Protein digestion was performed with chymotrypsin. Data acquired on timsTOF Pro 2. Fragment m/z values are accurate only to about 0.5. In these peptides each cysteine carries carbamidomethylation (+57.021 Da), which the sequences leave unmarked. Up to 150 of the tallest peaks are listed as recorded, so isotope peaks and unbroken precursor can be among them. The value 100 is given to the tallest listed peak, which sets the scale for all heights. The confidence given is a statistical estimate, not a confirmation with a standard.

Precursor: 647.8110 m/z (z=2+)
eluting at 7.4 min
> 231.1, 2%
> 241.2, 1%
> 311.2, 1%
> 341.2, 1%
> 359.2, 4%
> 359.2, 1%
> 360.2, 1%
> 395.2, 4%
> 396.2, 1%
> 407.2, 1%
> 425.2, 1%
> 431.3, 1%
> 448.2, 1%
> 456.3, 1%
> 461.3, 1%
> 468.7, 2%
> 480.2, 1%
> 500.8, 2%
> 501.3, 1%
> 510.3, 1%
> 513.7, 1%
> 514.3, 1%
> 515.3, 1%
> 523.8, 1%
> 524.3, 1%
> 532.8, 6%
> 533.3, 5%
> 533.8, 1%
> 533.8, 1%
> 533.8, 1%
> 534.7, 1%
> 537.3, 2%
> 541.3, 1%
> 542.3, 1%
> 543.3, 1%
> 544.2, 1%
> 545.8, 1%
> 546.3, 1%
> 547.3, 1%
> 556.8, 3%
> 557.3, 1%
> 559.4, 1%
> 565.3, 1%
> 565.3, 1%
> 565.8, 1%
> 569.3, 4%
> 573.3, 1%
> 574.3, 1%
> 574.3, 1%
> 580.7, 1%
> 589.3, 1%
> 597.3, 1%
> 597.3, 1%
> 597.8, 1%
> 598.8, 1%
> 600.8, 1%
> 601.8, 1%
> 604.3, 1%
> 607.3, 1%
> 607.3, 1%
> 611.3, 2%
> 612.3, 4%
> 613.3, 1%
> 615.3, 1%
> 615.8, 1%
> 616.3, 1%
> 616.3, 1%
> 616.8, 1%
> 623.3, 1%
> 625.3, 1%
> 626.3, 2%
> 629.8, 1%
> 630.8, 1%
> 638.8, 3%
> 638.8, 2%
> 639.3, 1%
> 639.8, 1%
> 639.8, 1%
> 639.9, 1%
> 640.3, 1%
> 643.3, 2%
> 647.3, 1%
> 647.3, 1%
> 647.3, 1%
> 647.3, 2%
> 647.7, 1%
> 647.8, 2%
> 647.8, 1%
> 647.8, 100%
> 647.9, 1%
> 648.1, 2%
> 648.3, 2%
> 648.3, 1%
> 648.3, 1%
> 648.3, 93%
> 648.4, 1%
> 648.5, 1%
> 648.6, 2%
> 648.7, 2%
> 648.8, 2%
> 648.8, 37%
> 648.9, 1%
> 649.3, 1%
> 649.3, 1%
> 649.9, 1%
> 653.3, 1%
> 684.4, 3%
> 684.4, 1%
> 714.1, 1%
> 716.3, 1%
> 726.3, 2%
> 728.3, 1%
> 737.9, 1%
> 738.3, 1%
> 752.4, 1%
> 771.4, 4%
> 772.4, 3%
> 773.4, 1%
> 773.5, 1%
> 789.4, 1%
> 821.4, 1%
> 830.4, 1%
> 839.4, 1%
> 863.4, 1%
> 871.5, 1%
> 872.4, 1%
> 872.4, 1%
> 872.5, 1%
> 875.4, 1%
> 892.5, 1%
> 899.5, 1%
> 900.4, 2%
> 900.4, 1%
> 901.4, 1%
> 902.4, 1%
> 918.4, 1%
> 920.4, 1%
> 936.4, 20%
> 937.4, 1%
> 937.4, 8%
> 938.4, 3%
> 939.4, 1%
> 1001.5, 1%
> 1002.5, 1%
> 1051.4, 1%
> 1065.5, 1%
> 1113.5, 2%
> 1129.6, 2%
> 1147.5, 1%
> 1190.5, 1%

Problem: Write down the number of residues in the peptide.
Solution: Residue count: 11.

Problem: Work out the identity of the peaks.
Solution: 936.4 y8 | 532.8 y9²⁺ | 395.2 y3 | 771.4 b7 | 569.3 b5 | 359.2 b3 | 638.8 precursor-H2O²⁺ | 684.4 b6 | 726.3 y6 | 900.4 b8 | 611.3 y5 | 1129.6 b10 | 231.1 b2 | 839.4 y7 | 524.3 y4 | 1001.5 b9 | 396.2 y3 iso1 | 341.2 b3-H2O | 937.4 y8 iso1 | 456.3 b4 | 918.4 y8-H2O | 821.4 y7-H2O

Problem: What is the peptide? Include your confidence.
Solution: TEKPIDSETKM[Oxidation] (high)

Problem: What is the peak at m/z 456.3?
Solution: The ion b4 gives the peak at m/z 456.3; it corresponds to the first 4 residues (TEKP), charge 1+.

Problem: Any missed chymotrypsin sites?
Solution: It has none.